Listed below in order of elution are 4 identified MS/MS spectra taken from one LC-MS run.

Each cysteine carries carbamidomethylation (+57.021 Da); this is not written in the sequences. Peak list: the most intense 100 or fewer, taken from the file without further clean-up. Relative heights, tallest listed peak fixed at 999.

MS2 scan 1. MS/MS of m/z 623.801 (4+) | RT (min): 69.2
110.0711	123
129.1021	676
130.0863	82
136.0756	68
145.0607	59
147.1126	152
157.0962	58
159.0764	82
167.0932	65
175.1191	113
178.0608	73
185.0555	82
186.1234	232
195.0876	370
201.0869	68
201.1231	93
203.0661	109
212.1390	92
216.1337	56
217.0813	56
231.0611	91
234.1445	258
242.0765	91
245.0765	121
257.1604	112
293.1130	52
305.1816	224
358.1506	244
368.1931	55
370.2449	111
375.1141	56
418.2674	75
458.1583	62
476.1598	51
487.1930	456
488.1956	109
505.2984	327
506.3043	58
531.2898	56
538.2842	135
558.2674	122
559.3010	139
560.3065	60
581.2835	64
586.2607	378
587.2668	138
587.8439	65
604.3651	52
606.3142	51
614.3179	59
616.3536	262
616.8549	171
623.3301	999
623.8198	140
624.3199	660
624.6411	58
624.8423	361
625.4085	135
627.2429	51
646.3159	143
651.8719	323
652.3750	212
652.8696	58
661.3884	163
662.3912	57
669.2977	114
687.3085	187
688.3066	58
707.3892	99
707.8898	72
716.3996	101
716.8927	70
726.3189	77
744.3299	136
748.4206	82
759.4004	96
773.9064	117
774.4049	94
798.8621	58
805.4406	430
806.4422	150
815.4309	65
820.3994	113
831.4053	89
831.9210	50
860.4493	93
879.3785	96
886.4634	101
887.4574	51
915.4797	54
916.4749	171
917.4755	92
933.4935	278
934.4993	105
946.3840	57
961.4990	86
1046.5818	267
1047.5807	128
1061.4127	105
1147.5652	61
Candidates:
1) GHYEVTGSDDEAGKLQGSGVSLASK - 99%
Peaks accounted for: 147.11 (y1) | 234.14 (y2) | 305.18 (y3) | 418.27 (y4) | 505.30 (y5) | 604.37 (y6) | 661.39 (y7) | 748.42 (y8) | 805.44 (y9) | 933.49 (y10) | 1046.58 (y11) | 587.84 (y12 2+) | 616.35 (y13 2+) | 651.87 (y14 2+) | 716.40 (y15 2+) | 773.91 (y16 2+) | 195.09 (b2) | 358.15 (b3) | 487.19 (b4) | 586.26 (b5) | 687.31 (b6) | 744.33 (b7) | 946.38 (b9) | 1061.41 (b10) | 129.10 (y1-H2O) | 130.09 (y1-NH3) | 216.13 (y2-H2O) | 201.12 (y4-NH3 2+) | 915.48 (y10-H2O) | 916.47 (y10-NH3) | 707.39 (y15-H2O 2+) | 669.30 (b6-H2O) | 726.32 (b7-H2O) | 167.09 (a2) | 558.27 (a5) | 831.41 (precursor 3+) | 145.06 (int. GS) | 159.08 (int. TG) | 185.06 (int. SD-H2O) | 186.12 (int. GK) | 201.09 (int. EA) | 203.07 (int. SD) | 217.08 (int. DE-CO) | 231.06 (int. DD) | 245.08 (int. DE) | 257.16 (int. AGK) | 293.11 (int. YE) | 370.24 (int. KLQ) | 375.11 (int. GSDD) | 110.07 (imm H) | 136.08 (imm Y) | 488.20 (b4 13C) | 506.30 (y5 13C) | 587.27 (b5 13C) | 616.85 (y13 2+ 13C) | 652.38 (y14 2+ 13C) | 662.39 (y7 13C) | 688.31 (b6 13C) | 707.89 (y15-H2O 2+ 13C) | 774.40 (y16 2+ 13C) | 806.44 (y9 13C) | 917.48 (y10-NH3 13C) | 934.50 (y10 13C) | 1047.58 (y11 13C)
Further peaks fit a co-eluting peptide: VGETTIDLENR [z=2] - 157.10 (b2) | 175.12 (y1) | 531.29 (y4) | 646.32 (y5) | 759.40 (y6) | 860.45 (y7) | 961.50 (y8) | 1147.57 (y10)

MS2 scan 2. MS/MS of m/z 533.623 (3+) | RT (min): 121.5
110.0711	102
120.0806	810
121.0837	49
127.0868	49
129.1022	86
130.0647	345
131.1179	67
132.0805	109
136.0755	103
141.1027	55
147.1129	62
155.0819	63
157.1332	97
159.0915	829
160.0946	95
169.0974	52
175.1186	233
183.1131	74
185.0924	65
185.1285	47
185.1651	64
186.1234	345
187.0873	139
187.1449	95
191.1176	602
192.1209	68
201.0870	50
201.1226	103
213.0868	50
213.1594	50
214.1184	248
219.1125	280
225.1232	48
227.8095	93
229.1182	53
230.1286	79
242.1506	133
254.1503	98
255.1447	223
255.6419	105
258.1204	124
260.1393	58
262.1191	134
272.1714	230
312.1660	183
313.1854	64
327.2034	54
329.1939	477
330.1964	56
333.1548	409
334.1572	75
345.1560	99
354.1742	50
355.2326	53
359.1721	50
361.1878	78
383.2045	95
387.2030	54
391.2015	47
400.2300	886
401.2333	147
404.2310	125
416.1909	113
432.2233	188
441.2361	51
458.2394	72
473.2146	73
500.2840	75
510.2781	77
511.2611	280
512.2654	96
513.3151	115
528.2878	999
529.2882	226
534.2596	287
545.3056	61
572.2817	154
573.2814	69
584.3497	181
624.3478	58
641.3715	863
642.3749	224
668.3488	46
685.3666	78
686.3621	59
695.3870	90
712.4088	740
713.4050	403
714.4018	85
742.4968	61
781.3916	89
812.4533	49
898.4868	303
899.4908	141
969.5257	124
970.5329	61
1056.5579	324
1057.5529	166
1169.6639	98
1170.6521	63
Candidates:
1) WSTLVAEVEALQPR - 99%
Peaks accounted for: 175.12 (y1) | 272.17 (y2) | 400.23 (y3) | 513.32 (y4) | 584.35 (y5) | 812.45 (y7) | 255.14 (y2-NH3) | 383.20 (y3-NH3) | 695.39 (y6-H2O) | 159.09 (imm W) | 160.09 (imm W 13C) | 401.23 (y3 13C)

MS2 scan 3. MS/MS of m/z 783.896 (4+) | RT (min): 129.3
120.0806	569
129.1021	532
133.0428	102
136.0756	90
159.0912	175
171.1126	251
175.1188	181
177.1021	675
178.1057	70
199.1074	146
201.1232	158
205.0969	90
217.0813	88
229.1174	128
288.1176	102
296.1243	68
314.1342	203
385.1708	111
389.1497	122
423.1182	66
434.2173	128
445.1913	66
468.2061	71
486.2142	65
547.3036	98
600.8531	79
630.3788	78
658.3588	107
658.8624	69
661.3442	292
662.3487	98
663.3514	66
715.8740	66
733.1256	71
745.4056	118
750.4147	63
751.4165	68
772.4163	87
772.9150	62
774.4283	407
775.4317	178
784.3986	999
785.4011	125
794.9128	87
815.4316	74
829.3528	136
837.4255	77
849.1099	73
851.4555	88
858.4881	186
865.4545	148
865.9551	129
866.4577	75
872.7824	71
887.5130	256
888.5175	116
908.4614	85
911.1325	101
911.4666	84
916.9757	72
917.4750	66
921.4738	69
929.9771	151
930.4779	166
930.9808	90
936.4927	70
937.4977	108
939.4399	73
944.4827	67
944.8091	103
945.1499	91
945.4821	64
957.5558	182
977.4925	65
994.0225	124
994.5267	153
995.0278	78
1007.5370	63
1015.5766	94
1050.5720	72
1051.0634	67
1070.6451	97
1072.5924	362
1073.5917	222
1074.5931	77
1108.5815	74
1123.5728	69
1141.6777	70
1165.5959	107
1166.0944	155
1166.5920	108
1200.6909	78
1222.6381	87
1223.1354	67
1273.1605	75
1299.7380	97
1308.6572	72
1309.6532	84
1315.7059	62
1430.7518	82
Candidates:
1) GFPTDATLDDIKEWLDDKGQILNIQMR - 99%
Peaks accounted for: 175.12 (y1) | 434.22 (y3) | 547.30 (y4) | 661.34 (y5) | 774.43 (y6) | 887.51 (y7) | 1015.58 (y8) | 1072.59 (y9) | 1200.69 (y10) | 600.85 (y10 2+) | 1315.71 (y11) | 658.36 (y11 2+) | 1430.75 (y12) | 715.87 (y12 2+) | 772.42 (y13 2+) | 865.45 (y14 2+) | 929.98 (y15 2+) | 994.02 (y16 2+) | 1050.57 (y17 2+) | 1165.60 (y19 2+) | 944.48 (y24 3+) | 205.10 (b2) | 921.47 (y15-NH3 2+) | 177.10 (a2) | 171.11 (int. PT-CO) | 199.11 (int. PT) | 217.08 (int. TD) | 288.12 (int. TDA) | 296.12 (int. PTD-H2O) | 314.13 (int. PTD) | 385.17 (int. PTDA) | 445.19 (int. TLDD) | 120.08 (imm F) | 159.09 (imm W) | 178.11 (a2 13C) | 658.86 (y11 2+ 13C) | 662.35 (y5 13C) | 663.35 (y5 13C2) | 772.92 (y13 2+ 13C) | 775.43 (y6 13C) | 865.96 (y14 2+ 13C) | 866.46 (y14 2+ 13C2) | 888.52 (y7 13C) | 930.48 (y15 2+ 13C) | 930.98 (y15 2+ 13C2) | 944.81 (y24 3+ 13C) | 945.15 (y24 3+ 13C2) | 945.48 (y24 3+ 13C3) | 994.53 (y16 2+ 13C) | 995.03 (y16 2+ 13C2) | 1073.59 (y9 13C) | 1074.59 (y9 13C2) | 1166.09 (y19 2+ 13C) | 1166.59 (y19 2+ 13C2)
Further peaks fit a co-eluting peptide: VECMMLCEGTAIVLDMVRPK [z=3] - 229.12 (b2) | 389.15 (b3) | 630.38 (y5) | 745.41 (y6) | 858.49 (y7) | 957.56 (y8) | 1070.65 (y9) | 1141.68 (y10) | 1299.74 (y12)

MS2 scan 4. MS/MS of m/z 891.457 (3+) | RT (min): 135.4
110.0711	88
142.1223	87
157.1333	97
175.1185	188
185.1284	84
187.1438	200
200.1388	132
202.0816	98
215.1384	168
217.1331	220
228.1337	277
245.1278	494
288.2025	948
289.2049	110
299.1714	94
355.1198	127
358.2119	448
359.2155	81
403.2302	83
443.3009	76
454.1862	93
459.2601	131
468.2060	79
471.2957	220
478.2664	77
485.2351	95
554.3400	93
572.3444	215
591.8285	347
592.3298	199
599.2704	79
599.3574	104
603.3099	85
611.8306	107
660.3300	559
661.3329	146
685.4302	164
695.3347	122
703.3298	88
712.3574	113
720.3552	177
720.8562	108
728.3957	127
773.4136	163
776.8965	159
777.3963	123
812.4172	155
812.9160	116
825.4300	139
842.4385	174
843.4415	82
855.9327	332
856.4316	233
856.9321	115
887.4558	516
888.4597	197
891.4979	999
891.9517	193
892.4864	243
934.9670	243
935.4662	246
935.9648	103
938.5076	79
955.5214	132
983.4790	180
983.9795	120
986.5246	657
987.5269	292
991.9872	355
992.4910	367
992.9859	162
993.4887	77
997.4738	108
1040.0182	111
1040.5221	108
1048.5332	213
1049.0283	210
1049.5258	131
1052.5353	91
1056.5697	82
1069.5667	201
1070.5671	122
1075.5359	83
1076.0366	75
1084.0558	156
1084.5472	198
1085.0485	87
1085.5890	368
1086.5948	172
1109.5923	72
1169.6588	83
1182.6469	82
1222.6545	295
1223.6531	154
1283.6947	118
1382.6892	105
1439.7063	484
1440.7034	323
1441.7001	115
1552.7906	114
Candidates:
1) GIIRPGSLDAEIDSLTSMLADLDGGR - 90%
Peaks accounted for: 175.12 (y1) | 703.33 (y7) | 1040.02 (y20 2+) | 1109.59 (b11) | 1222.65 (b12) | 611.83 (b12 2+) | 1040.52 (y20 2+ 13C) | 1223.65 (b12 13C)
Further peaks fit a co-eluting peptide: LTPFIIQENLNLALNSASAIGCHVVNIGAEDLR [z=4] - 215.14 (b2) | 288.20 (y2) | 403.23 (y3) | 459.26 (b4) | 572.34 (b5) | 603.31 (y5) | 660.33 (y6) | 685.43 (b6) | 773.41 (y7) | 887.46 (y8) | 986.52 (y9) | 1056.57 (b9) | 1085.59 (y10) | 1169.66 (b10) | 1283.69 (b11) | 1382.69 (y12) | 1439.71 (y13) | 1552.79 (y14)

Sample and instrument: Sample species: Mus musculus. The study asks how changes in global protein synthesis rates alter protein degradation and dilution rates in mammalian cells. It combines live-cell imaging and modelling with label-free proteomics of mouse fibroblasts (NIH/3T3) and mouse embryonic stem cells (CGR8) treated with cycloheximide or DMSO vehicle. Digestion enzyme: trypsin. MS/MS on Orbitrap Exploris 480, fragmentation by HCD.